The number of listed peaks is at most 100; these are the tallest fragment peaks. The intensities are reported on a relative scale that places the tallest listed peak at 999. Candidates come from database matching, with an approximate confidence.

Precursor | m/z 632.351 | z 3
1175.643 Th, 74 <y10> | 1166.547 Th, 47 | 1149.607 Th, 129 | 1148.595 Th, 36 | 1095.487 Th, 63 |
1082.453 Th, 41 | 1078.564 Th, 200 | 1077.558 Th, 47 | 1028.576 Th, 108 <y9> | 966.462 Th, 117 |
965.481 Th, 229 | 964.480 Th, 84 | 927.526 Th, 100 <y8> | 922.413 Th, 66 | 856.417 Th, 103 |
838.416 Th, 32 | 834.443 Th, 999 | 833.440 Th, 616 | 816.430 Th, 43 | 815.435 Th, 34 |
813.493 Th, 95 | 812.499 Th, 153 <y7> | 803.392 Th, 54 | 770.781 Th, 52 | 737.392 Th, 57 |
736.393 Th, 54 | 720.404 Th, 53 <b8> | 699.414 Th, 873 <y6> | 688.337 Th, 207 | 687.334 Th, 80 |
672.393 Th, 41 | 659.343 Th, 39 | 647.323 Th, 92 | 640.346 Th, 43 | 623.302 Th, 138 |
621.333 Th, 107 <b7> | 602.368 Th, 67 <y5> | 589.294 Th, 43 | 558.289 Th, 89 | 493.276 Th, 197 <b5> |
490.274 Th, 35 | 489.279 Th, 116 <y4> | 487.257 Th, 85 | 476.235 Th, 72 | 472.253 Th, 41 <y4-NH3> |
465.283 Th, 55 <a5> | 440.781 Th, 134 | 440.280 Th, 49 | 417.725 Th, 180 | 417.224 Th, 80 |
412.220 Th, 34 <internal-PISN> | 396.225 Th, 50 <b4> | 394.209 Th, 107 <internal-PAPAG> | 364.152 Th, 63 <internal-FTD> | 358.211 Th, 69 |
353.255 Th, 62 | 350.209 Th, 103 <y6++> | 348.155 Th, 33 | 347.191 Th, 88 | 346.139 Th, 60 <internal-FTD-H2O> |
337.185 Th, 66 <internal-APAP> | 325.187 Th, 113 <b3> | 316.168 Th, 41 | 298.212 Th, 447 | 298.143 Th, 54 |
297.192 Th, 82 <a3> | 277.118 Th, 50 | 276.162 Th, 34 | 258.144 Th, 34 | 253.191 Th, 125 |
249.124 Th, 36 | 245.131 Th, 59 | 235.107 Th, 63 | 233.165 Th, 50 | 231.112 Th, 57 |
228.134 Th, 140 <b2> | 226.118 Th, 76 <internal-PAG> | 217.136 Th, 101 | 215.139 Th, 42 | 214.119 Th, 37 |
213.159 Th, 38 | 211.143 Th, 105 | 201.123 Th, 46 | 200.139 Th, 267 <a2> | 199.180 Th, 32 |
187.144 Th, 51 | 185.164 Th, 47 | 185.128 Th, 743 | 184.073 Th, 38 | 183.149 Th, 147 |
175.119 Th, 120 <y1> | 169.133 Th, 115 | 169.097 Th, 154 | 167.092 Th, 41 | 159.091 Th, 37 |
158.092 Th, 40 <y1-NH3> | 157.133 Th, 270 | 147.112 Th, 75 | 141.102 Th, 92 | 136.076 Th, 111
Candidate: (cam)-VAPAPAGVFTDIPISNIR
Probability correct: 0.75
Competing matches: another sequence or form (0.25)
Measured neutral mass: 1894.031 Da

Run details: The sample originates from Mus musculus. Proteins were cut into peptides with trypsin. Instrument: Q Exactive Plus, HCD.